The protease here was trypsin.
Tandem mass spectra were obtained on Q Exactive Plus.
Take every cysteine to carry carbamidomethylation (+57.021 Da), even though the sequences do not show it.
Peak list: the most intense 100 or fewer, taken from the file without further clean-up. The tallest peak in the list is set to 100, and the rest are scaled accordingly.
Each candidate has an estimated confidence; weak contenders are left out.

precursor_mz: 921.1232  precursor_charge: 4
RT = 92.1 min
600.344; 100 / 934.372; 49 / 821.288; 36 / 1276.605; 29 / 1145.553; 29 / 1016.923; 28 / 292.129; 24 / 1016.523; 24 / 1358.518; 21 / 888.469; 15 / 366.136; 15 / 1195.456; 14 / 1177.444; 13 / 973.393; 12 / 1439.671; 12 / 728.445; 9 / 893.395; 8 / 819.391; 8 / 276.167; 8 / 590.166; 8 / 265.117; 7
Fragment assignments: 276.167 (y2); 600.344 (y5); 728.445 (y6); 888.469 (y7); 1016.523 (y8); 1145.553 (y9); 1276.605 (y10); 1439.671 (y11); 893.395 (y14²⁺); 973.393 (y15²⁺); 1016.923 (y16²⁺); 821.288 (b6); 934.372 (b7); 1195.456 (b9); 1358.518 (b10); 1177.444 (b9-H2O); 265.117 (internal-TY); 292.129 (internal-YQ)
Leading candidate: KCQCDELCTYYQSCCADYMEQCKPQVTR [high, 99%]
Elemental formula: C148H229N43O53S7
Theoretical neutral mass: 3680.4591 Da
Share of listed intensity explained: 94%
Precursor neutral mass: 3680.464 Da